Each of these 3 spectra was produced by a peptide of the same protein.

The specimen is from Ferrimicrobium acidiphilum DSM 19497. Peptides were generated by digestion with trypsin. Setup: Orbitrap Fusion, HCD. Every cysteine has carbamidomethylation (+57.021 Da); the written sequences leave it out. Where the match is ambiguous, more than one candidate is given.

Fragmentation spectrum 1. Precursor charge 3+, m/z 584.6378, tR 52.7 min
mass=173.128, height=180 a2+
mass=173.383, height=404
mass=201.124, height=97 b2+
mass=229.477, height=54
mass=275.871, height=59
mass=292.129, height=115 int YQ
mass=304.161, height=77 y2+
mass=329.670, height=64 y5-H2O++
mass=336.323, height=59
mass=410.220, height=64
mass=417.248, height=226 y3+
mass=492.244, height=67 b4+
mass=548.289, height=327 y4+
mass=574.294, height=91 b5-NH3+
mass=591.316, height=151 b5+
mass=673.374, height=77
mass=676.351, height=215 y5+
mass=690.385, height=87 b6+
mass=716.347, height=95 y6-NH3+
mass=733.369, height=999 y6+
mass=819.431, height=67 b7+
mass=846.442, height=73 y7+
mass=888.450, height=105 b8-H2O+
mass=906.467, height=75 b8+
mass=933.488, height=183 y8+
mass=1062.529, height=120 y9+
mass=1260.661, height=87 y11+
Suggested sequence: SLYQVVESLGQMLER
Confidence: very strong

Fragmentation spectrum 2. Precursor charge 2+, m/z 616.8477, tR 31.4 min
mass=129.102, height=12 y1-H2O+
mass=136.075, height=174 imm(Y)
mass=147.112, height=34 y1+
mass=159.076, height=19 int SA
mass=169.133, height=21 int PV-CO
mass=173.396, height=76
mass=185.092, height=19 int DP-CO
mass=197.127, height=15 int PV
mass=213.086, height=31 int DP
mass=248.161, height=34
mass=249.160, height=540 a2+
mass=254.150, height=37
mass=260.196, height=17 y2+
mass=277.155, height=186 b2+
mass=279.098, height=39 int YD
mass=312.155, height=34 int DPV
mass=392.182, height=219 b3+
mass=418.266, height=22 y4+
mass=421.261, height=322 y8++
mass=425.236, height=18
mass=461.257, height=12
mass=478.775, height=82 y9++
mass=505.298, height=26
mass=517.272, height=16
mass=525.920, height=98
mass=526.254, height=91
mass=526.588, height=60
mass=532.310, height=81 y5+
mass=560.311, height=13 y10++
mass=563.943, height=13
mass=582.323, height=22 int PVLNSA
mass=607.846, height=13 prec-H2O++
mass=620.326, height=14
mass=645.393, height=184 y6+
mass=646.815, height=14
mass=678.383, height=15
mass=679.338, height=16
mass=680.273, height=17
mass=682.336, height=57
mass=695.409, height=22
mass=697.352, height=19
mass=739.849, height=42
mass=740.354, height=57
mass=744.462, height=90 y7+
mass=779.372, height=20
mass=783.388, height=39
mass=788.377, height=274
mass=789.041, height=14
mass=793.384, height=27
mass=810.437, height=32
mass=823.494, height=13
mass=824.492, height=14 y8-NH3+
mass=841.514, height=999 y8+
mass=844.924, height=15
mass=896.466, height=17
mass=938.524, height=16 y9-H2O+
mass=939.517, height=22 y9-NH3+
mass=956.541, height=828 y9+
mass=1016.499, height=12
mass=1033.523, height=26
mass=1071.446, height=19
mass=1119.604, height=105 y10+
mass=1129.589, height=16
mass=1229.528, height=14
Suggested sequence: LYDPVLNSAIK
Confidence: very strong

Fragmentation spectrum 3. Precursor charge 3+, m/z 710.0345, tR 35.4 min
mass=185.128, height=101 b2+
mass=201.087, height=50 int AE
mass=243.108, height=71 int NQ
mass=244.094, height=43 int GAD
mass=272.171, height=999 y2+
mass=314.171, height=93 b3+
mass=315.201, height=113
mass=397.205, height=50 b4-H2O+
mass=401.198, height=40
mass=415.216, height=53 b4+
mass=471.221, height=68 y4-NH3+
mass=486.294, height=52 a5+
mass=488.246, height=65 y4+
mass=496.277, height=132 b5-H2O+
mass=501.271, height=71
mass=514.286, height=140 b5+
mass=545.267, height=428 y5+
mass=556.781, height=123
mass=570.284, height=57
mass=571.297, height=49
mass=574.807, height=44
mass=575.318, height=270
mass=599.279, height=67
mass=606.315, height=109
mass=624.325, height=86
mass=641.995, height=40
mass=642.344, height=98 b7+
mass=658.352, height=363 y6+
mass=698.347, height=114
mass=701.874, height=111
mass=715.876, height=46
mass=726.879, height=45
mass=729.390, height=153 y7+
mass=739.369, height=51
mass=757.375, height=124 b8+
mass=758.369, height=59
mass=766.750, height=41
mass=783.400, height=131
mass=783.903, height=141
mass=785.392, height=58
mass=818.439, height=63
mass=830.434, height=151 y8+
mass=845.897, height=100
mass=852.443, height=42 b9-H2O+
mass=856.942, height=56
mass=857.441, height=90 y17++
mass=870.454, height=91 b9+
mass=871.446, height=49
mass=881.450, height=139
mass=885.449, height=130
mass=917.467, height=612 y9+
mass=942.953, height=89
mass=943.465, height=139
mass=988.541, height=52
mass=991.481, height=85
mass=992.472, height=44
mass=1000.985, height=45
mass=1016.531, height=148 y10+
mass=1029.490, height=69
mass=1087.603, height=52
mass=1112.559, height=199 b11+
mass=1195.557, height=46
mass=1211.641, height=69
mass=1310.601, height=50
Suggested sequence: LAETVGADINQVSTALGTDPR
Confidence: very strong

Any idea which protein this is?
UDP-glucose 6-dehydrogenase (tuaD, A0A0D8FUI7).

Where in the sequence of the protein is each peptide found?
SLYQVVESLGQMLER (98-112), LAETVGADINQVSTALGTDPR (229-249), LYDPVLNSAIK (353-363).

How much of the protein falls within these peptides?
The protein has 448 residues and they cover 47 of them (10%).